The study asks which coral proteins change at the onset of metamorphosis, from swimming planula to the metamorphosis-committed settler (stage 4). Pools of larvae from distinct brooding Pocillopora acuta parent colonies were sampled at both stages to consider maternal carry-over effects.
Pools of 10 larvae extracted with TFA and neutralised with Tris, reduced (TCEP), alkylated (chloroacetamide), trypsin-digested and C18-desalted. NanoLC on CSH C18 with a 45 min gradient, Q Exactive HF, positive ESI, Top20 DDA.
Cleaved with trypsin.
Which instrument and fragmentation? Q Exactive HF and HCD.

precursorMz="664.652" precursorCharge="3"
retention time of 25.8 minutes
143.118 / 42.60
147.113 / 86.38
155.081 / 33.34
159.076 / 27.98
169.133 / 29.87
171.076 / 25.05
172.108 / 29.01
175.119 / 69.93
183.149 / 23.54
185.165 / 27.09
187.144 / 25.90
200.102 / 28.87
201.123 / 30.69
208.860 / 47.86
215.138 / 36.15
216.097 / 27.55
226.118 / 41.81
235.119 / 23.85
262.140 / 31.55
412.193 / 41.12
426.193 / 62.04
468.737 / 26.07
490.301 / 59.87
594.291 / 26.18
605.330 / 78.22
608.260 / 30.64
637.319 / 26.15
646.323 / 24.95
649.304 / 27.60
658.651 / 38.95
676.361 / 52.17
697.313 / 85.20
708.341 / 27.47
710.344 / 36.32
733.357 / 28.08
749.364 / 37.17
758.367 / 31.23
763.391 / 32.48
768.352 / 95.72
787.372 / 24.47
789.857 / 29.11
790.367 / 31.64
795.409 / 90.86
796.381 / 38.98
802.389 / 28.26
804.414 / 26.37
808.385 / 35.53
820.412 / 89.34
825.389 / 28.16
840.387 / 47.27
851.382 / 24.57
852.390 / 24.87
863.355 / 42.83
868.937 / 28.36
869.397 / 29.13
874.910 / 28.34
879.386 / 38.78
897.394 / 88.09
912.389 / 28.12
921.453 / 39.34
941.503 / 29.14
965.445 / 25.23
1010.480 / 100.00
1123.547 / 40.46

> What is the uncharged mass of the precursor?
Neutral mass = 3 × (m/z − 1.00728) = 1990.934 Da.

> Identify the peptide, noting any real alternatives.
  QALTNM[+15.9949]GHILEAGGSSFDK: 99%

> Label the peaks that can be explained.
147.113: y1; 262.140: y2; 697.313: y7; 768.352: y8; 897.394: y9; 1010.480: y10; 789.857: y15++; 840.387: y16++; 200.102: b2; 869.397: b8; 879.386: y9-H2O; 808.385: y16-CH4SO++; 851.382: b8-H2O; 426.193: b8-H2O++; 965.445: b9-NH3; 172.108: a2; 658.651: p-H2O+++; 852.390: b8-H2O iso1

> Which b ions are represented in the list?
b2 and b8.

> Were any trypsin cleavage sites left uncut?
The peptide contains none.

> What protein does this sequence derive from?
Uncharacterized protein (PMEA_00003681, A0AAU9WDB1, Pocillopora meandrina), residues 61 to 79.